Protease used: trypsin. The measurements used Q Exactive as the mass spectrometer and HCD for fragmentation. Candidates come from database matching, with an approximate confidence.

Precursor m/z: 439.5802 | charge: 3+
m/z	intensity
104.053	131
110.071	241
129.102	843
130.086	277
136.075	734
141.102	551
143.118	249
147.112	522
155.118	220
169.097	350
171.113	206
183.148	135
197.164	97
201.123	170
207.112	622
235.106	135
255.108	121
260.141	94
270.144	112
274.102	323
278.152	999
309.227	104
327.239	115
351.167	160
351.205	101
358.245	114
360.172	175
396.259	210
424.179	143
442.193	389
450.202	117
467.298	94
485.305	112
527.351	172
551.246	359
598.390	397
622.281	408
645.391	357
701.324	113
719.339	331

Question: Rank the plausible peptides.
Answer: KVVISAPATGDMK
Conf.: secure

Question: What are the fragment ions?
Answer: 104.053: immonium M, 129.102: y(1)-H2O, 130.086: y(1)-NH3, 141.102: internal AP-CO, 147.112: y(1), 155.118: b(3)-H2O 2+, 169.097: internal AP, 201.123: internal IS, 260.141: y(2)-H2O, 270.144: internal PAT, 274.102: internal TGD, 278.152: y(2), 309.227: b(3)-H2O, 327.239: b(3), 351.167: y(7)-H2O 2+, 360.172: y(7) 2+, 442.193: internal PATGD, 450.202: y(4), 527.351: b(5), 551.246: y(5), 598.390: b(6), 622.281: y(6), 701.324: y(7)-H2O, 719.339: y(7)

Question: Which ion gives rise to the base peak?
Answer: m/z 278.152 is labelled y(2), which refers to the last 2 residues (MK), charge 1+.